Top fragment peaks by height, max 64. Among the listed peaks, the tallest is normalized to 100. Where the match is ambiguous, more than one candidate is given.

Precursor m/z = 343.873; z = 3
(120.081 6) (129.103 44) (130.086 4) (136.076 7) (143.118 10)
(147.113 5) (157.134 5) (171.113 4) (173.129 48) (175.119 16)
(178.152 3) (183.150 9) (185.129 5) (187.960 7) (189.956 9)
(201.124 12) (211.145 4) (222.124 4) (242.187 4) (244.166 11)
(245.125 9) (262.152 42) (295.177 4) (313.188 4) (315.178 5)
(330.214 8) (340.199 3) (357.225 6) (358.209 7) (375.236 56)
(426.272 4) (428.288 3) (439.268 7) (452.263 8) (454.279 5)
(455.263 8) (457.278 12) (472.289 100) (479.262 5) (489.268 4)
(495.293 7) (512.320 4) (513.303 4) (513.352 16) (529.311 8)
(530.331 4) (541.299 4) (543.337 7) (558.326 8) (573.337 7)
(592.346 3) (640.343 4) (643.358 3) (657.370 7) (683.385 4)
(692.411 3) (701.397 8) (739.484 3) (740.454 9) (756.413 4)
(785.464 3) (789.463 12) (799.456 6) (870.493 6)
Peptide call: SLKQTPLSR, very strong, 99%
Theoretical neutral mass: 1028.5978 Da; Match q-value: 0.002; Protein's organism: Homo sapiens; Order not fixed by the main ion series: S1-L2
Fragment matches:
(120.081 6)[unassigned] (129.103 44)[unassigned] (130.086 4)[unassigned] (136.076 7)[unassigned] (143.118 10)[unassigned]
(147.113 5)[unassigned] (157.134 5)[unassigned] (171.113 4)[unassigned] (173.129 48)[a2] (175.119 16)[y1]
(178.152 3)[unassigned] (183.150 9)[internal PL-CO] (185.129 5)[unassigned] (187.960 7)[unassigned] (189.956 9)[unassigned]
(201.124 12)[b2] (211.145 4)[internal PL] (222.124 4)[unassigned] (242.187 4)[internal LK] (244.166 11)[unassigned]
(245.125 9)[y2-NH3] (262.152 42)[y2] (295.177 4)[unassigned] (313.188 4)[unassigned] (315.178 5)[unassigned]
(330.214 8)[unassigned] (340.199 3)[unassigned] (357.225 6)[y3-H2O] (358.209 7)[y3-NH3] (375.236 56)[y3]
(426.272 4)[unassigned] (428.288 3)[unassigned] (439.268 7)[b4-H2O] (452.263 8)[unassigned] (454.279 5)[y4-H2O]
(455.263 8)[y4-NH3] (457.278 12)[b4] (472.289 100)[y4] (479.262 5)[unassigned] (489.268 4)[unassigned]
(495.293 7)[unassigned] (512.320 4)[unassigned] (513.303 4)[unassigned] (513.352 16)[unassigned] (529.311 8)[unassigned]
(530.331 4)[a5] (541.299 4)[b5-NH3] (543.337 7)[unassigned] (558.326 8)[b5] (573.337 7)[y5]
(592.346 3)[unassigned] (640.343 4)[unassigned] (643.358 3)[unassigned] (657.370 7)[unassigned] (683.385 4)[y6-H2O]
(692.411 3)[unassigned] (701.397 8)[y6] (739.484 3)[unassigned] (740.454 9)[unassigned] (756.413 4)[unassigned]
(785.464 3)[unassigned] (789.463 12)[unassigned] (799.456 6)[unassigned] (870.493 6)[unassigned]

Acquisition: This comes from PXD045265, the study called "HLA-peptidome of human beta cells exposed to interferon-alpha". Source species: Homo sapiens. Sample details: strain: ECN90 beta-cell line; material: pancreatic beta cells; treatment: interferon-alpha; fraction: even HPLC fractions pool. No protease step here; the peptides were measured undigested. Measured on Q Exactive HF.